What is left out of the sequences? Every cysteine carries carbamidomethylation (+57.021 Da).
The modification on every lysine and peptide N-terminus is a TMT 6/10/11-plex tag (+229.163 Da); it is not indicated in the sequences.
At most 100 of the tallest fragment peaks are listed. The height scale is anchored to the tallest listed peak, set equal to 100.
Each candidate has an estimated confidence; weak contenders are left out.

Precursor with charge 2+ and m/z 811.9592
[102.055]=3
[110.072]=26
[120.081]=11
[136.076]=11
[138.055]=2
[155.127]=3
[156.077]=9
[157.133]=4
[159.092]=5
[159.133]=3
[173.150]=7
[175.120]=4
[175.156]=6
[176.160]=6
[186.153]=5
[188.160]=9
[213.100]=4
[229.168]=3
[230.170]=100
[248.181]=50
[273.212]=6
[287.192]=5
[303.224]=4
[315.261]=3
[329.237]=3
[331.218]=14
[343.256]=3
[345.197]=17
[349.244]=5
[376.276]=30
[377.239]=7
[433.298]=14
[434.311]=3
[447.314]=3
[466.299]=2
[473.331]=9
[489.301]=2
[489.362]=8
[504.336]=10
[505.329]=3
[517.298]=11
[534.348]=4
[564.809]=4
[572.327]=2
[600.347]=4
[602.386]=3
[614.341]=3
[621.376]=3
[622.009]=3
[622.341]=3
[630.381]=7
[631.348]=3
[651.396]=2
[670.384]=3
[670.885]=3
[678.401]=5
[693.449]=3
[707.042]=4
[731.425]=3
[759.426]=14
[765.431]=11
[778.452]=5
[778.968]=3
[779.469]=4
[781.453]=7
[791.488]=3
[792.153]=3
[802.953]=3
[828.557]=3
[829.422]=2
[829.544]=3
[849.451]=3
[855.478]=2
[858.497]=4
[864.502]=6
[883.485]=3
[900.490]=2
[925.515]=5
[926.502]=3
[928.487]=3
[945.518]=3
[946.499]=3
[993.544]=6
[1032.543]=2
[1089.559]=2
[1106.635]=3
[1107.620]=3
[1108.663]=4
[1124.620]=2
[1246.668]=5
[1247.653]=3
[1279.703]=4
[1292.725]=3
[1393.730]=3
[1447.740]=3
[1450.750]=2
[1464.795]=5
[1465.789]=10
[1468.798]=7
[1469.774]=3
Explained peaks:
ion	m/z
y1 +K	376.276
y2 +A	447.314
y3 +S	534.348
y4 +S	621.376
y5 +G	678.401
y6 +S	765.431
y7 +V	864.502
y8 +E	993.544
y9 +I	1106.635
y10 +W	1292.725
b1 +T	331.218
b2 +W	517.298
b3 +I	630.381
b4 +E	759.426
b5 +V	858.497
b6 +S	945.518
b10	1247.653
a1	303.224
a2	489.301
a3	602.386
prec-H2O++	802.953
immonium E	102.055
immonium W	159.092
intact tag	230.170
Candidate: TWIEVSGSSAK - 0.99
Elemental formula: C67[13C]8H121N15[15N]2O22
Calculated monoisotopic mass: 1621.9081 Da
Precursor error: -2.6 ppm
Bonds covered: 10 of 10
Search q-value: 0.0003
Neutral mass: 1621.904 Da

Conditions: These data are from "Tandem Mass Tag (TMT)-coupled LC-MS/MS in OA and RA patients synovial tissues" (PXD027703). Taxonomy: Homo sapiens. Sample conditions: run type: fraction series; material: synovial tissue; mixed groups: rheumatoid arthritis pools and osteoarthritis pools; extract: high pH reversed-phase peptide fraction. The protease used was trypsin. Instrument = Q Exactive; fragmentation = HCD.